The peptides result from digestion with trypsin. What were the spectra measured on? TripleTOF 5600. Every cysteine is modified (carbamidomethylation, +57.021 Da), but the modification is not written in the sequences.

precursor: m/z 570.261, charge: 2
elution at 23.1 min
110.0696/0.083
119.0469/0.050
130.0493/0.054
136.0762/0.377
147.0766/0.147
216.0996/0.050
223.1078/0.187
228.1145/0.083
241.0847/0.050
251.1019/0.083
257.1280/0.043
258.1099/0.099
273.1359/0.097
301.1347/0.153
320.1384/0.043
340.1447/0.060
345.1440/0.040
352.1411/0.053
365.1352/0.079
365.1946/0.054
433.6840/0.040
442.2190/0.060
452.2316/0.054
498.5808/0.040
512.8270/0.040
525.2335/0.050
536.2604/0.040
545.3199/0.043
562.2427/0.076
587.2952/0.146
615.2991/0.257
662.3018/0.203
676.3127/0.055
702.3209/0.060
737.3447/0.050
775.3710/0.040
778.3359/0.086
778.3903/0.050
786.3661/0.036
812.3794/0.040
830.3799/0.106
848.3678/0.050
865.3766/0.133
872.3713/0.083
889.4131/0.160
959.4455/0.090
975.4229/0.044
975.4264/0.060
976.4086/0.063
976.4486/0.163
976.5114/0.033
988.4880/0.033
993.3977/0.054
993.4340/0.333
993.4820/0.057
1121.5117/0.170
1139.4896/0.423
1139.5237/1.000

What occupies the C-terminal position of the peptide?
The residue is glutamine (Q).

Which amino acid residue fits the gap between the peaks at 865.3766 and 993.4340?
The two peaks differ by 128.0574; this matches glutamine (Q), residue mass 128.0586.

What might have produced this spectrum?
#1 YSNIHYSQQ [99%]

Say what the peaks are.
110.07: imm H | 130.05: y1-NH3 | 136.08: imm Y | 147.08: y1 | 216.10: internal SQ | 223.11: a2 | 251.10: b2 | 258.11: y2-NH3 | 345.14: y3-NH3 | 365.19: internal NIH | 525.23: y4 | 587.30: a5 | 615.30: b5 | 662.30: y5 | 775.37: y6 | 848.37: b7-NH3 | 865.38: b7 | 889.41: y7 | 975.43: b8-H2O | 976.41: b8-NH3 | 976.45: y8 | 993.43: b8